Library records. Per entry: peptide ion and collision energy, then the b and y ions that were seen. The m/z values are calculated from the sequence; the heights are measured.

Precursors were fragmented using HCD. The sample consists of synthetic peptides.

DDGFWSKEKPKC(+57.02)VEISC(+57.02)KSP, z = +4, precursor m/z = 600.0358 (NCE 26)
116.071   97 y1
203.103   33 y2
231.061   42 b2
288.083   18 b3
289.634   17 y5^2+
346.176   6 y6^2+
435.151   7 b4
491.228   15 y4
569.600   31 b14^3+
578.260   61 y5
595.777   100 b10^2+
607.294   15 b15^3+
636.305   11 b16^3+
652.820   8 y11^2+
654.997   19 y16^3+
691.344   31 y6
704.020   11 y17^3+
723.027   60 y18^3+
732.347   26 b18^3+
761.358   87 b19^3+
761.370   87 y19^3+
789.375   12 b13^2+
820.387   20 y7
853.896   54 b14^2+
910.438   15 b15^2+

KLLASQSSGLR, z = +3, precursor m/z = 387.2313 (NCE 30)
175.119   49 y1
216.632   3 y4^2+
242.186   4 b2
288.203   15 y2
345.224   70 y3
355.270   19 b3
408.235   8 b8^2+
426.307   45 b4
432.257   94 y4
513.340   22 b5
519.289   100 y5
641.398   10 b6
647.347   5 y6

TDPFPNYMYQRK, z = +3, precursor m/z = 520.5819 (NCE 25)
147.113   1 y1
217.082   40 b2
297.672   1 y4^2+
303.214   1 y2
314.135   1 b3
363.192   1 y5^2+
431.272   2 y3
444.723   1 y6^2+
461.203   1 b4
501.745   1 y7^2+
550.271   100 y8^2+
594.336   5 y4
623.805   17 y9^2+
672.332   88 y10^2+
707.316   1 b11^2+
725.376   2 y5
729.845   2 y11^2+
835.362   1 b7
888.440   2 y6
1002.483   1 y7
1099.535   12 y8
1246.604   1 y9

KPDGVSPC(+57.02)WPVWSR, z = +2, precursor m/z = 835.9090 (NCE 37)
175.119   33 y1
226.155   22 b2
262.151   16 y2
341.182   47 b3
398.203   5 b4
448.230   13 y3
497.272   13 b5
544.261   3 y8^2+
547.299   4 y4
584.304   12 b6
587.777   4 y9^2+
644.352   57 y5
771.862   2 y13^2+
830.431   21 y6
841.387   3 b8
990.461   11 y7
1027.467   5 b9
1087.514   100 y8
1174.546   82 y9
1223.588   3 b11
1273.615   9 y10
1330.636   47 y11
1445.663   28 y12
1542.716   34 y13

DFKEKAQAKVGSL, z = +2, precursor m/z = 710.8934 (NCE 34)
132.102   22 y1
219.134   50 y2
263.103   20 b2
375.224   22 y4
391.198   26 b3
451.277   9 y9^2+
503.319   59 y5
515.798   36 y10^2+
520.240   100 b4
523.785   64 b9^2+
573.319   80 b10^2+
574.356   48 y6
579.846   80 y11^2+
601.830   36 b11^2+
645.346   30 b12^2+
648.335   22 b5
653.380   71 y12^2+
719.372   26 b6
773.452   62 y8
847.431   20 b7
901.547   55 y9
918.468   36 b8
1030.589   51 y10
1046.563   14 b9
1145.631   5 b10
1158.684   7 y11
1202.653   3 b11

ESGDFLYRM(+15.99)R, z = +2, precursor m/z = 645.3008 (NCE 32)
175.119   34 y1
217.082   8 b2
274.103   1 b3
322.154   7 y2
377.705   3 y5^2+
389.130   8 b4
451.239   100 y6^2+
478.255   1 y3
508.753   3 y7^2+
536.199   6 b5
537.263   4 y8^2+
580.779   42 y9^2+
641.319   3 y4
649.283   5 b6
754.403   2 y5
968.447   8 b8
1115.483   5 b9